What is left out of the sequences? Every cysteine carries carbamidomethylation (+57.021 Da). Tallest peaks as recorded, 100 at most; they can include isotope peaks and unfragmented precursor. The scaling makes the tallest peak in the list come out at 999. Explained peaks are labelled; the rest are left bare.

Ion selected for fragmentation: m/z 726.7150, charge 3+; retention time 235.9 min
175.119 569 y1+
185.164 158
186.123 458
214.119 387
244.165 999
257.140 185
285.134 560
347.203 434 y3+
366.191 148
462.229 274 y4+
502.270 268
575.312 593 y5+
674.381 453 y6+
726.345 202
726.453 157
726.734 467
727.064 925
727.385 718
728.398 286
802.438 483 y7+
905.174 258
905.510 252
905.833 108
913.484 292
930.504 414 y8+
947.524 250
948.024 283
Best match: AAFNLGNGLGFSVQQVIDTAR
Est. probability: 0.90
Modified residues: none
Formula: C96H152N28O30
Calculated mass: 2177.1229 Da
Error: +0.1 ppm
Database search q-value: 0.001
Protein: UDP-glucose 4-epimerase (galE, Q88I72)
Residues: 241-261
Order taken from the database: A1-V13, T19-A20

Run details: Sampled organism(s): Pseudomonas putida KT2440. Experimental condition: strain: PaW85 (KT2440 isogenic); material: whole cells; genotype: wild type; medium: M9 glucose + casamino acids; time: mid-log phase. Digestion: trypsin. The instrument was LTQ Orbitrap XL.